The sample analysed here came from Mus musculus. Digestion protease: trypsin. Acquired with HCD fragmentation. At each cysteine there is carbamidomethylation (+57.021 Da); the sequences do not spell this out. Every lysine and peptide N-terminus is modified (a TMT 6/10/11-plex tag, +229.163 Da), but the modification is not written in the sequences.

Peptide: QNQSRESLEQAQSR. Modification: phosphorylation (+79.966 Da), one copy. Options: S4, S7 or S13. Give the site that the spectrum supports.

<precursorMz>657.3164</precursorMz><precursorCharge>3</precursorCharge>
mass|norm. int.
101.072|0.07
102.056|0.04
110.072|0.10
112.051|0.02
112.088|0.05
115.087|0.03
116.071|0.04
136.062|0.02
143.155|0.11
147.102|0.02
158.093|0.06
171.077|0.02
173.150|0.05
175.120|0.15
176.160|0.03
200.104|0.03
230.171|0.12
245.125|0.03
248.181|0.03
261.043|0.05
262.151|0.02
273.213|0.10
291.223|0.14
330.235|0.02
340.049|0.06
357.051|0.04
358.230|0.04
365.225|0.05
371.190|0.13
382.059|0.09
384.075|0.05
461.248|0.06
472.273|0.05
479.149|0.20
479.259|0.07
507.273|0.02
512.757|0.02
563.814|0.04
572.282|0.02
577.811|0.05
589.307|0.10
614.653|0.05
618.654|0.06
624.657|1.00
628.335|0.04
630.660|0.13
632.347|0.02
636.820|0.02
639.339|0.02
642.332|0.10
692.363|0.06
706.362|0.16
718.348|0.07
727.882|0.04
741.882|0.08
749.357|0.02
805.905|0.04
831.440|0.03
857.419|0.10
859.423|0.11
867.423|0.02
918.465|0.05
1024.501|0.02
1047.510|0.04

So it is S4: QNQS[+79.9663]RESLEQAQSR. Checked against y8 at 918.465 and y9 at 1047.510: S4 fits, no fit for S7. Ion evidence (y4 at 461.248, y5 at 589.307 and y6 at 718.348) fits S4, not S13.

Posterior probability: 0.95
Labelled peaks: immonium Q at 101.072, immonium E at 102.056, immonium R-NH3 at 112.088, y1-NH3 at 158.093, y1 at 175.120, internal QA at 200.104, intact tag at 230.171, y2-NH3 at 245.125, y2 at 262.151, a1 at 330.235, b1 at 358.230, y4 at 461.248, b2 at 472.273, y5-NH3 at 572.282, b8-H3PO4^2+ at 577.811, y5 at 589.307, parent-H3PO4^3+ at 624.657, y11-H3PO4^2+ at 636.820, b9-H3PO4^2+ at 642.332, b10-H3PO4^2+ at 706.362, y6 at 718.348, b11-H3PO4^2+ at 741.882, b12-H3PO4^2+ at 805.905, y7 at 831.440, y8 at 918.465, y9 at 1047.510